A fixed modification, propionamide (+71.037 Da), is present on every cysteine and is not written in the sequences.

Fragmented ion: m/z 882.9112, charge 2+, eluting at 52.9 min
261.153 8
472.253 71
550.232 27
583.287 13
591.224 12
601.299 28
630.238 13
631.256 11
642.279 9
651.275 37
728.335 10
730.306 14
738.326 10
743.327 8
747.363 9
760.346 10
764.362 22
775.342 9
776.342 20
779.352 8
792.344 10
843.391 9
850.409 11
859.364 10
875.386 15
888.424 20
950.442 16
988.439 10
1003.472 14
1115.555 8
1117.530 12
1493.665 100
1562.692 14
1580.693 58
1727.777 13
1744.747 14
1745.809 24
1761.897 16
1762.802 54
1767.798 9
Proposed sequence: LASPSEETWITCDNK
Probability correct: 0.99
Modified residues: only the fixed ones | Share of listed intensity explained: 39% | Bond coverage: 7 of 14 | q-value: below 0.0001 | From protein: Scavenger receptor cysteine-rich type 1 protein M130 (CD163, Q86VB7) | Residues: 914-928 | Protein's organism: Homo sapiens
Fragment annotation:
1493.67	y12
1580.69	y13
651.28	y5
550.23	y4
764.36	y6
950.44	y7
730.31	internal PSEETW
1562.69	y13-H2O
738.33	y12-H2O++
261.15	y2

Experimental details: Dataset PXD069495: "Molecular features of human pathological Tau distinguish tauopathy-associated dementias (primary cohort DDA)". The sample material stems from Homo sapiens. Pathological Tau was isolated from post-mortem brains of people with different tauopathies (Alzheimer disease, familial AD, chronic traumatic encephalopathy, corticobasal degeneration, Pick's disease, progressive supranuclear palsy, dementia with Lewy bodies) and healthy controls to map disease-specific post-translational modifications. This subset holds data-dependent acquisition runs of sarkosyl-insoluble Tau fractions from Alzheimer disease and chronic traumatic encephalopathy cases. Experimental condition: material: cerebral cortex; clinical group: Alzheimer disease; extract: sarkosyl-insoluble fraction. Protein digestion was performed with trypsin. The instrument used was timsTOF Pro.